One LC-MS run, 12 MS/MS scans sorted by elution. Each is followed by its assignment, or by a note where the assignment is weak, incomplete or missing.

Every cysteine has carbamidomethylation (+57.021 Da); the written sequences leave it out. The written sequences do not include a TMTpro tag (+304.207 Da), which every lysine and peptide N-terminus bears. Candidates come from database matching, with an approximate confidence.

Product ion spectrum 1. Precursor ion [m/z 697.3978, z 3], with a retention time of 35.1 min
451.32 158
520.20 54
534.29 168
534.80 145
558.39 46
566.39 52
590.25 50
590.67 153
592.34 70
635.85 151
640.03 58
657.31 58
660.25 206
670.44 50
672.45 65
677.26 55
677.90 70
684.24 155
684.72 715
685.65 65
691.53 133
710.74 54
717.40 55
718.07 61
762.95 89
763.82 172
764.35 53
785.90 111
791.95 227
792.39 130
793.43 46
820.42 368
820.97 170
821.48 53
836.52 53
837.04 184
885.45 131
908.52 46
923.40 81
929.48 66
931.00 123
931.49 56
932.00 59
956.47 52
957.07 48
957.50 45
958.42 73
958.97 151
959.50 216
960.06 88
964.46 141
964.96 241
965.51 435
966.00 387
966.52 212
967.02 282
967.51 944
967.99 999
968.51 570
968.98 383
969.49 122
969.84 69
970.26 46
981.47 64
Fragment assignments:
451.32: y1+ +K
566.39: y2+ +D
592.34: y5++ +GQK
635.85: y6++ +S
717.40: y7++ +Y
785.90: y8++ +H
520.20: b2+ +SQ
657.31: b3+ +H
964.46: b6+ +YSG
762.95: b8++ +QK
792.39: a4+
820.42: b4+ or b9++
691.53: parent-H2O+++
Proposed peptide: SQHYSGQKDK (confidence 0.90)

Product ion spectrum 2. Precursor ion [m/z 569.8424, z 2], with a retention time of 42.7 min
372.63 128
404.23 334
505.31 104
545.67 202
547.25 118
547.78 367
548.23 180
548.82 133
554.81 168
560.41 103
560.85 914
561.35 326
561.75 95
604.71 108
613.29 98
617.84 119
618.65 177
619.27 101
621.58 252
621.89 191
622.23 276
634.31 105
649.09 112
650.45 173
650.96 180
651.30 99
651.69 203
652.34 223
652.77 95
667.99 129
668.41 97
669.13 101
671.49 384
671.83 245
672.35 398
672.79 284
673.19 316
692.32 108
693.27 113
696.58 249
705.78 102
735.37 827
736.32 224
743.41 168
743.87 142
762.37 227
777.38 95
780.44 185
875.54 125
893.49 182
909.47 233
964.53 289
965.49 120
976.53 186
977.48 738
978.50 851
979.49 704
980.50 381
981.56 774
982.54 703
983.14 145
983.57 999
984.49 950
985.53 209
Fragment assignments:
547.25: y5+
634.31: y6+ +S
735.37: y7+ +T
404.23: b1+ +V
505.31: b2+ +T
693.27: b4+ +ST
780.44: b5+ +S
893.49: b6+ +L
964.53: b7+ +A
762.37: b5-H2O+
875.54: b6-H2O+
560.85: parent-H2O++
736.32: y7+ isotope
965.49: b7+ isotope
Proposed peptide: VTSTSLAR (confidence 0.99)

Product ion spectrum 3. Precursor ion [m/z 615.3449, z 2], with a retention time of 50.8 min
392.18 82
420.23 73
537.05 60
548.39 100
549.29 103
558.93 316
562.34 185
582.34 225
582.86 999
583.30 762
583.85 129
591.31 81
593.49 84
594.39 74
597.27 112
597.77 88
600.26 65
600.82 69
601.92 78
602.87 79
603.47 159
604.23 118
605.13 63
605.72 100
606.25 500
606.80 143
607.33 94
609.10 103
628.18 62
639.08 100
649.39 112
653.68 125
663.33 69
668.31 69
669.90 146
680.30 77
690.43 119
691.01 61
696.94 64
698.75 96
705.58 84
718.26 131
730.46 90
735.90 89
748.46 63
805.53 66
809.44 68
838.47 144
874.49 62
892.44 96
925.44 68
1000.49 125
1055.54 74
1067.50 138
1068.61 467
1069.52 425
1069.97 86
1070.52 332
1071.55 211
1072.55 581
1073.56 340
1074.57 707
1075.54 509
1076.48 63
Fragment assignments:
668.31: y6+
838.47: y8+ +GI
392.18: b1+ +S
562.34: b3+ +GI
649.39: b4+ +S
748.46: b5+ +V
805.53: b6+ +G
892.44: b7+ +S
1055.54: b8+ +Y
730.46: b5-H2O+
874.49: b7-H2O+
606.25: parent-H2O++
Proposed peptide: SGISVGSYR (confidence 0.90)

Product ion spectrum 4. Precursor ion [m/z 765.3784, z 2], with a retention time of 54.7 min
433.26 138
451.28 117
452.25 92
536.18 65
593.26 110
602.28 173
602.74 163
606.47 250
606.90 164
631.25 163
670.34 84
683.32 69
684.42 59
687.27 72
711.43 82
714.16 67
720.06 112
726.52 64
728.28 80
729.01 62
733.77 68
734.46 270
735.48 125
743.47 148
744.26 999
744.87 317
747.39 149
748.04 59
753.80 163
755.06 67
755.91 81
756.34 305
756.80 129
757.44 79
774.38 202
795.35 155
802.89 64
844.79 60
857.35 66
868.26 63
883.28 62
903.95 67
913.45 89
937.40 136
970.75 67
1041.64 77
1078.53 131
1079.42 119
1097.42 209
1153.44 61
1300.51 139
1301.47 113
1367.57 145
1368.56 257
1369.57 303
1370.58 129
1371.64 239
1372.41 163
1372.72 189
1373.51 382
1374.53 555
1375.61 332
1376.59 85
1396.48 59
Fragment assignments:
774.38: y6+
937.40: y7+ +Y
1097.42: y8+ +C
433.26: b1+ +Q
593.26: b2+ +C
1041.64: b6+
728.28: a3+
Proposed peptide: QCYPTSWQR (confidence 0.90)

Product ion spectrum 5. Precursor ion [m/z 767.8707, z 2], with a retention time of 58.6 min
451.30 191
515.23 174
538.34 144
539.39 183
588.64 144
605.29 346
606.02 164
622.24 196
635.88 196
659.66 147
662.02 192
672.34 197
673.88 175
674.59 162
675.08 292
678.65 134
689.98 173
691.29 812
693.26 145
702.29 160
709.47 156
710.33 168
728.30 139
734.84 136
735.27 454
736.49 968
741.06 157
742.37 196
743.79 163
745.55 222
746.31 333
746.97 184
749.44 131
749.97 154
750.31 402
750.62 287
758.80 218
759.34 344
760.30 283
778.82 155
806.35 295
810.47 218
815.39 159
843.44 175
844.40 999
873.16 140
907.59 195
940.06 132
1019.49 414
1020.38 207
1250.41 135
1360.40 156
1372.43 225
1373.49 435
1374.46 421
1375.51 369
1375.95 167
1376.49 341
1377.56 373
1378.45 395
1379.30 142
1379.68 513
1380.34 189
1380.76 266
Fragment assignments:
691.29: y5+
806.35: y6+ +D
672.34: b3+ +GYF
844.40: b5+ +GD
758.80: parent-H2O++
Proposed peptide: GYFGDEQQMR (confidence 0.90)

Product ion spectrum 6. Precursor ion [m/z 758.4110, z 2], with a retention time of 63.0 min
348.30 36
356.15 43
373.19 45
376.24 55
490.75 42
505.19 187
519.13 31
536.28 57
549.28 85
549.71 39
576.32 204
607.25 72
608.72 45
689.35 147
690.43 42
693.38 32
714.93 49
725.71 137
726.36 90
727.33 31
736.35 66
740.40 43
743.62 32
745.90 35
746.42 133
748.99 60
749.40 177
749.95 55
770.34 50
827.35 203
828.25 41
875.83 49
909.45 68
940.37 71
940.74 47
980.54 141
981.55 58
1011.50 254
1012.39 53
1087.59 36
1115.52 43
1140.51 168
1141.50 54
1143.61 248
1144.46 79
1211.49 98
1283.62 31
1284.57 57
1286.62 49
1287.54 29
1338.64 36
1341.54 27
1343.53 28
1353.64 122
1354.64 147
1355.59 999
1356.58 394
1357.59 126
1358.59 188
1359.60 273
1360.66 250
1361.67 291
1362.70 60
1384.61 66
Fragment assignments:
373.19: y3+ +PTR
536.28: y4+ +Y
607.25: y5+ +A
770.34: y6+ +Y
827.35: y7+ +G
940.37: y8+ +I
1011.50: y9+ +A
1140.51: y10+ +E
376.24: b1+ +A
505.19: b2+ +E
576.32: b3+ +A
689.35: b4+ +I
746.42: b5+ +G
909.45: b6+ +Y
980.54: b7+ +A
1143.61: b8+ +Y
1341.54: b10+ +PT
356.15: y3-NH3+
519.13: y4-NH3+
348.30: a1+
1115.52: a8+
749.40: parent-H2O++
690.43: b4+ isotope
828.25: y7+ isotope
981.55: b7+ isotope
1012.39: y9+ isotope
1141.50: y10+ isotope
1144.46: b8+ isotope
Proposed peptide: AEAIGYAYPTR (confidence 0.99)

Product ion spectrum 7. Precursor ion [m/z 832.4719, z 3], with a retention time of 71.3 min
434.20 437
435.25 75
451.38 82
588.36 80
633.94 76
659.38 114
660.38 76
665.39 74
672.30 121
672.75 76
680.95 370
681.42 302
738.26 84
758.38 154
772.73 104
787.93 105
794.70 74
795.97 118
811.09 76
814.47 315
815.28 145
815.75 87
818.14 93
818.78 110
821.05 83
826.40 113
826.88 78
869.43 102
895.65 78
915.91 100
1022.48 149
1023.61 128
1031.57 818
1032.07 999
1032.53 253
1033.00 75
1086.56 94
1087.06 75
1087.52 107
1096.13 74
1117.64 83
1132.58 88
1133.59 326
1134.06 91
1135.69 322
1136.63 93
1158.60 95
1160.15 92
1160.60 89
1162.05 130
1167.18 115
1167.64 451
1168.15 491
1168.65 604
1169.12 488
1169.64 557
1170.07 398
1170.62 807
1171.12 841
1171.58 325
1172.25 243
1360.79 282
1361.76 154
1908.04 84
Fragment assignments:
451.38: y1+ +K
665.39: y3+ +LT
1360.79: y9+
680.95: y9++
787.93: y11++ +TL
869.43: y12++ +Y
1032.07: y15++ +PQV
434.20: b1+ +E
659.38: b3+ +PQ
758.38: b4+ +V
1022.48: b6+ +YT
1135.69: b7+ +L
915.91: b13++
1117.64: b7-H2O+
672.30: y9-NH3++ or y9-H2O++
826.40: parent-H2O+++
435.25: b1+ isotope
1136.63: b7+ isotope
1361.76: y9+ isotope
Proposed peptide: EPQVYTLPPSREELTK (confidence 0.99)

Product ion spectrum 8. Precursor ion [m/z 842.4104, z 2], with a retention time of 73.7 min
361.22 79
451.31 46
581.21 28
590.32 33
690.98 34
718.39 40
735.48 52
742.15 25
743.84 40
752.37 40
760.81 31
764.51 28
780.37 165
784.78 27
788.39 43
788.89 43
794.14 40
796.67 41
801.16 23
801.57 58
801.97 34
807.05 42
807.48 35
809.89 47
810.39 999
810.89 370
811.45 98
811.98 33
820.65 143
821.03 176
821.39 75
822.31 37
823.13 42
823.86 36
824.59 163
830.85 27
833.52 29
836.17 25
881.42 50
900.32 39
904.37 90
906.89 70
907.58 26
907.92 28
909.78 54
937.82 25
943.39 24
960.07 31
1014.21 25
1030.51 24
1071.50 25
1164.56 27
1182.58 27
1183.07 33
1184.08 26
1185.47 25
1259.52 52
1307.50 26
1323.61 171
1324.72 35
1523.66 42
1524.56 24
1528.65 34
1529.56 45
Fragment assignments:
361.22: y2+ +WR
904.37: y7+
1164.56: y9+ +PY
780.37: b5+
1323.61: b10+
752.37: a5+
833.52: parent-H2O++
1324.72: b10+ isotope
Proposed peptide: GTGPYPPSM[+15.9949]DWR (confidence 0.90)

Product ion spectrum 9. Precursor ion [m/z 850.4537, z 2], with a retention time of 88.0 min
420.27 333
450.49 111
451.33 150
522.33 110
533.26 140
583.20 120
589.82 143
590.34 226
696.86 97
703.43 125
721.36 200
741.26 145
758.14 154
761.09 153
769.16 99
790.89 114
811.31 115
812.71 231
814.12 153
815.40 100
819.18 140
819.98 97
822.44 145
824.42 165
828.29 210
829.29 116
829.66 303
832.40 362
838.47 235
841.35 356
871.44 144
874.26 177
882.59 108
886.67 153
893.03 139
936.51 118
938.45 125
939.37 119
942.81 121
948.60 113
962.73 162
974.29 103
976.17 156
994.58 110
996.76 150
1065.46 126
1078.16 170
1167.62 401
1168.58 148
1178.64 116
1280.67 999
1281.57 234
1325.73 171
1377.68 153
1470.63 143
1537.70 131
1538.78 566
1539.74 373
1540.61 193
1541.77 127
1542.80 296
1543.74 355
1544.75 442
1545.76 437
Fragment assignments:
522.33: y4+
1167.62: y10+
1280.67: y11+ +L
420.27: b1+ +D
533.26: b2+ +L
590.34: b3+ +G
721.36: b4+ +M
1065.46: b7+ +ESQ
1178.64: b8+ +I
1325.73: b9+ +F
703.43: b4-H2O+
832.40: b5-H2O+
822.44: a5+
841.35: parent-H2O++
1168.58: y10+ isotope
1281.57: y11+ isotope
Proposed peptide: DLGMESQIFISR (confidence 0.99)

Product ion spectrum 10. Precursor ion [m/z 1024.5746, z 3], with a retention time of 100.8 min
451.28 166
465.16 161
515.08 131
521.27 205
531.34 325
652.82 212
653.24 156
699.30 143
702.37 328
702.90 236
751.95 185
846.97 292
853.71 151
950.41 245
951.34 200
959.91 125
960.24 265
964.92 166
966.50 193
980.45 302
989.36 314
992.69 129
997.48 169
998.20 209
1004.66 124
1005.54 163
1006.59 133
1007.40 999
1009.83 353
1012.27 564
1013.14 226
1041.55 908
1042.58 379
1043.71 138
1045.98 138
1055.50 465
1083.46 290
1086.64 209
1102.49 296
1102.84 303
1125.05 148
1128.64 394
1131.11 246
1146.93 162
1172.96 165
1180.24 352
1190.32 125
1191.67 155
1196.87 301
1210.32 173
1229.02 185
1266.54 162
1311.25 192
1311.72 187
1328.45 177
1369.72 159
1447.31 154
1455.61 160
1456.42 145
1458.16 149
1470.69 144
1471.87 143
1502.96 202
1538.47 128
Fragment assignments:
451.28: y1+ +K
1041.55: y6+
521.27: y6++
1369.72: y9+ +NTI
1470.69: y10+ +T
531.34: b2+ +LI
1502.96: b11+
751.95: b11++
959.91: b15++
1311.25: b21++
1007.40: b16-H2O++
1055.50: b17-H2O++
1042.58: y6+ isotope
1471.87: y10+ isotope
Proposed peptide: LIEESAIDEVVVTNTIPHEVQK (confidence 0.90)

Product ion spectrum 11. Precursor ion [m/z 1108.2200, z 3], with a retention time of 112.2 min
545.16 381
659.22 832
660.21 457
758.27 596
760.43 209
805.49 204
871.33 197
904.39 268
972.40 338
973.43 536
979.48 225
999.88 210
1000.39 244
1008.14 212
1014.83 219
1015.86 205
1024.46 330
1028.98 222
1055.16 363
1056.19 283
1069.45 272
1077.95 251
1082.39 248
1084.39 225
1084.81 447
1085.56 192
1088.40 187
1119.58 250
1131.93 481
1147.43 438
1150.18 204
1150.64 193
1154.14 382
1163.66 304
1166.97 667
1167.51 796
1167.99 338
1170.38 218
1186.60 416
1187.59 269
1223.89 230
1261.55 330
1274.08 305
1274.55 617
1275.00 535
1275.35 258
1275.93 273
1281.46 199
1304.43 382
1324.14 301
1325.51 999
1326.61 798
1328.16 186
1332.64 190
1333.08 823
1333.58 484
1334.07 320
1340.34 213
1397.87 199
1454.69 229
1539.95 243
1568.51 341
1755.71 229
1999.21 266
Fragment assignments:
545.16: y5+
659.22: y6+ +N
758.27: y7+ +V
871.33: y8+ +I
972.40: y9+ +T
1186.60: y11+ +TI
999.88: y19++
1325.51: b9+
1119.58: b18++
1333.08: b22++
1166.97: b19-H2O++
1274.08: b21-H2O++
1069.45: a7+ or b17++
660.21: y6+ isotope
1187.59: y11+ isotope
1326.61: b9+ isotope
Proposed peptide: EDCTSVTDLPNAFDGPITITIVNPDGTR (confidence 0.90)

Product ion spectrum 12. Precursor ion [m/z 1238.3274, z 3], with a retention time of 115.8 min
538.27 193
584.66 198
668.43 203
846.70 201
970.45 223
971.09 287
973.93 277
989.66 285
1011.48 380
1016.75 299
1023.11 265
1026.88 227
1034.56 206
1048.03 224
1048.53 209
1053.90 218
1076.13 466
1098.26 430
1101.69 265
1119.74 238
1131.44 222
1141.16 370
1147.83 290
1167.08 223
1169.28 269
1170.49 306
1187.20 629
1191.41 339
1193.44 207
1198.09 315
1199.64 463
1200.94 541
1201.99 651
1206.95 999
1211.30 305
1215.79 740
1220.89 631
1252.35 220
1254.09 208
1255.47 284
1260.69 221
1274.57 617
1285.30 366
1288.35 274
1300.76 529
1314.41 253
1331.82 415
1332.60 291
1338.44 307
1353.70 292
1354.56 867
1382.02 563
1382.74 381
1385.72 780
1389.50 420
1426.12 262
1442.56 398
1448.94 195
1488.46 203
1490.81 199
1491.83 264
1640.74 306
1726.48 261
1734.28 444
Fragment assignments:
538.27: y2+ +SK
1331.82: y10+
1101.69: y18++
1640.74: y28++
970.45: b15++
1026.88: b16++ +L
1191.41: b19++ +IES
1382.02: b23++
1426.12: b24++ +S
1211.30: b20-H2O++
1274.57: y21++ or y9+
Proposed peptide: EISCDSGLGCQDTLVLIESGPQVSLVLSK (confidence 0.60)

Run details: Source organism: Macaca mulatta. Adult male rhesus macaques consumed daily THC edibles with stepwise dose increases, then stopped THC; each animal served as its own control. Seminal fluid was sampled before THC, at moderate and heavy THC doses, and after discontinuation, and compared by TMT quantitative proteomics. The sample: run type: fraction series; material: seminal fluid; mixed conditions: pre-THC, moderate THC, heavy THC and post-discontinuation samples plus pooled reference. Protease: trypsin. For these measurements the instrument was Orbitrap Fusion. Low-resolution MS/MS; allow 0.5 m/z on fragment masses.